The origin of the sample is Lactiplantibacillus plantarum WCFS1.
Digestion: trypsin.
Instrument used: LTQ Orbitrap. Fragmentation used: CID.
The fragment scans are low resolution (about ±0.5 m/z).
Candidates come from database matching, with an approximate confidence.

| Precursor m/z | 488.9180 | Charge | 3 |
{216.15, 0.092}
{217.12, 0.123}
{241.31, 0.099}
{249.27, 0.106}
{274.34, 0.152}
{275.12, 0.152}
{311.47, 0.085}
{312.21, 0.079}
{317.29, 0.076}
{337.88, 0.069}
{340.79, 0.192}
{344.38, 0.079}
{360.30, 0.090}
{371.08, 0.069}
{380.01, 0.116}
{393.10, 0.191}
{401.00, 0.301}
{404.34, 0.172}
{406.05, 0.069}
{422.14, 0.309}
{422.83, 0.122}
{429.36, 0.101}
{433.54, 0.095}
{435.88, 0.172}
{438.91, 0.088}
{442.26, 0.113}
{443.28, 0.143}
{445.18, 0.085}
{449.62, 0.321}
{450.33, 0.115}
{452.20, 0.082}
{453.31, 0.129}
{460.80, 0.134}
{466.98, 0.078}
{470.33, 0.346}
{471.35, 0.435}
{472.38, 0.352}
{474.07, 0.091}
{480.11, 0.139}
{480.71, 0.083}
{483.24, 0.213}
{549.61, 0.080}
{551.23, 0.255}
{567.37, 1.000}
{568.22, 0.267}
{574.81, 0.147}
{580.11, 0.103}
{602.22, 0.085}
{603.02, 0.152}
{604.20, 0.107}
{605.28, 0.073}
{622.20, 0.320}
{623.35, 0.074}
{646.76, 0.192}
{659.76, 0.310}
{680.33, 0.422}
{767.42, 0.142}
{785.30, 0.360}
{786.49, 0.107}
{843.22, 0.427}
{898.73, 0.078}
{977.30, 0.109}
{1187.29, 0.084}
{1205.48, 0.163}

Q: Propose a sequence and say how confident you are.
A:
1. TASQYAYLYSGIK (prob. 99%)

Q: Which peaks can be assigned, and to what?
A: 317.29 is y3+ | 404.34 is y4+ | 567.37 is y5+ | 680.33 is y6+ | 340.79 is y6++ | 422.14 is y7++ | 646.76 is y11++ | 551.23 is b5+ | 622.20 is b6+ | 311.47 is b6++ | 785.30 is b7+ | 393.10 is b7++ | 449.62 is b8++ | 574.81 is b10++ | 659.76 is b12++ | 371.08 is b4-NH3+ | 1205.48 is b11+ or y10+ | 483.24 is precursor-H2O+++ | 568.22 is y5+ isotope | 623.35 is b6+ isotope | 786.49 is b7+ isotope

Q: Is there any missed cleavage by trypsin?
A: No missed sites.